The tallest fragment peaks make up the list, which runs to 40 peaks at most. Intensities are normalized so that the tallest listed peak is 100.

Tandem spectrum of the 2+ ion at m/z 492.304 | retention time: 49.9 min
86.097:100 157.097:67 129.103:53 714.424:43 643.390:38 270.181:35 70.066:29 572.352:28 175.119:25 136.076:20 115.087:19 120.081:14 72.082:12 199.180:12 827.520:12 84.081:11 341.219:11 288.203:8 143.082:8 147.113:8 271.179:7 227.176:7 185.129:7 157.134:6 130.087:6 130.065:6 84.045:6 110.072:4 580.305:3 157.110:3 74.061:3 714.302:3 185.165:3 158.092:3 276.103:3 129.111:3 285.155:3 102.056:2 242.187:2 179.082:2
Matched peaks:
175.119  y1 +R
288.203  y2 +I
572.352  y5 +GQV
643.390  y6 +A
714.424  y7 +A
157.097  b1 +(carb)-L
270.181  b2 +L
341.219  b3 +A
157.110  y1-18
158.092  y1-17
271.179  y2-17
580.305  b6-17
129.103  a1
242.187  a2
115.087  int AA-28
143.082  int AA
157.134  int LA-28
185.129  int LA
285.155  int GQV
72.082  Imm-V
84.045  Imm-Q-17
86.097  Imm-L/I
First choice: (carb)-LLAAGQVIR
Confidence: secure, 99%
Formula: C43H78N14O12
Share of listed intensity explained: 77%
Species: Homo sapiens
Neutral mass: 982.593 Da
Order not fixed by the main ion series: G5-V7

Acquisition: This one is from Homo sapiens. The sample: material: lung tissue; clinical group: lung squamous cell carcinoma tumor; method: label-free LC-MS/MS, Q Exactive, basic reversed-phase fractionation; fraction: bRPLC fraction 01. The peptides result from digestion with trypsin. Fragmented using HCD.